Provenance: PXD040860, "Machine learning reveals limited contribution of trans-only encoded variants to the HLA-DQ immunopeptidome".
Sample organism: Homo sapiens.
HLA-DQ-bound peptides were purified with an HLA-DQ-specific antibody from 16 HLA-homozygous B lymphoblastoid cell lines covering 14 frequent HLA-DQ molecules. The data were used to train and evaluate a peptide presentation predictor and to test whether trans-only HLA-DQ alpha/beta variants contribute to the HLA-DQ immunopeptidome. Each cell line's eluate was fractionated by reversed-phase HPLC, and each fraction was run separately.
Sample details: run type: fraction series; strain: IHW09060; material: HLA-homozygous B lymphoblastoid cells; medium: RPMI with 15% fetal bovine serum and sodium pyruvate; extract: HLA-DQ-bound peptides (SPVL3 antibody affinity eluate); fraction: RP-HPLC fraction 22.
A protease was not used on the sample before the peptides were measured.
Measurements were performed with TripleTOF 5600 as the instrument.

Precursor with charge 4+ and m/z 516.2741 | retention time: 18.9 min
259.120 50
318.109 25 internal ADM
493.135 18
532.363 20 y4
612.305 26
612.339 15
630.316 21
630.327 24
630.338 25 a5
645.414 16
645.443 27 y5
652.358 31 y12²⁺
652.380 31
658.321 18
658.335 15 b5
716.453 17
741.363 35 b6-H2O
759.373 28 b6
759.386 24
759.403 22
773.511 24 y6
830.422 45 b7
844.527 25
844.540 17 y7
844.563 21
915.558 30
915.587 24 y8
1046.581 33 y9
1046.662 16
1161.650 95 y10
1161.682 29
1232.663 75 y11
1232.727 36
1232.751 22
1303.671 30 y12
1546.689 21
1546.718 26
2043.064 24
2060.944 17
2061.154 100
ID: DLRSWTAADMAAQITKRK
Estimated probability: 0.99
Close rivals: n/a
Mods: none
Molecular formula: C88H148N28O27S
Cleavages seen: 10 of 17
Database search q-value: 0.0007